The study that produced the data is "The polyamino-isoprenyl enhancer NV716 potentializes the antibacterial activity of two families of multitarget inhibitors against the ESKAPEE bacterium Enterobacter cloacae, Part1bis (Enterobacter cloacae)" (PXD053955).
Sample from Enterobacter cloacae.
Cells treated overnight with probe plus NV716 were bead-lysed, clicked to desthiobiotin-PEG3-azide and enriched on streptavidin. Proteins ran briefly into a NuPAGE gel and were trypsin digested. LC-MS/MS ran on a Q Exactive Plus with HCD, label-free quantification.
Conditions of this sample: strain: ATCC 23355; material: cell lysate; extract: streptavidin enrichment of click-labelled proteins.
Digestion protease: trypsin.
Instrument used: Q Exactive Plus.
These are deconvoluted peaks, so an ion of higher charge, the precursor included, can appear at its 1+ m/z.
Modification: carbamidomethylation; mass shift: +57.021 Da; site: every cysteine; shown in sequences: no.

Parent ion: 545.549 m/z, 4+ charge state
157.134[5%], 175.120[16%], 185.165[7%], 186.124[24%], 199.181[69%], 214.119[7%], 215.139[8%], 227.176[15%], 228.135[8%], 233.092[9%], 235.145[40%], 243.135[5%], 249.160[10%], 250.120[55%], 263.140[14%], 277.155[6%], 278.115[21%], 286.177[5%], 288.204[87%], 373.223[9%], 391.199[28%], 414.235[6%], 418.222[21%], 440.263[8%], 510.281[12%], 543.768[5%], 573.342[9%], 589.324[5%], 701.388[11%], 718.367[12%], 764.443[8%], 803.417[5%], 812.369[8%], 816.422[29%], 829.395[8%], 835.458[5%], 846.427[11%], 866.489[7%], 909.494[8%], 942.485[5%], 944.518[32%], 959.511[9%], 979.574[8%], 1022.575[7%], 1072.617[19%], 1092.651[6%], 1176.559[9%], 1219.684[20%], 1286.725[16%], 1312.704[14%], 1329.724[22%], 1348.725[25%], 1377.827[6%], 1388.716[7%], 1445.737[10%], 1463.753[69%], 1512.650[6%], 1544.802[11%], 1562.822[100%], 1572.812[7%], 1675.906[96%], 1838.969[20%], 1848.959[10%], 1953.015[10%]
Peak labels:
ion	m/z
y1	175.12
a2	199.18
b2	227.18
int(IN)	228.14
int(YL-CO)	249.16
int(NY-CO)	250.12
int(YL)	277.16
int(NY)	278.12
y2	288.20
int(INY)	391.20
y5	573.34
y7	816.42
y8	944.52
y9	1072.62
y10	1219.68
y11	1348.73
y12-H2O	1445.74
y12	1463.75
y13-H2O	1544.80
y13	1562.82
y14	1675.91
y15	1838.97
y16	1953.02
Best match: LINYLVDEFKKDQGIDLR
Assignment confidence: confident
PTMs: none
Calculated monoisotopic mass: 2178.1685 Da
Intensity explained: 65%
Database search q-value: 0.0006
Observed mass: 2178.167 Da
Order taken from the database: D12-Q13, G14-D16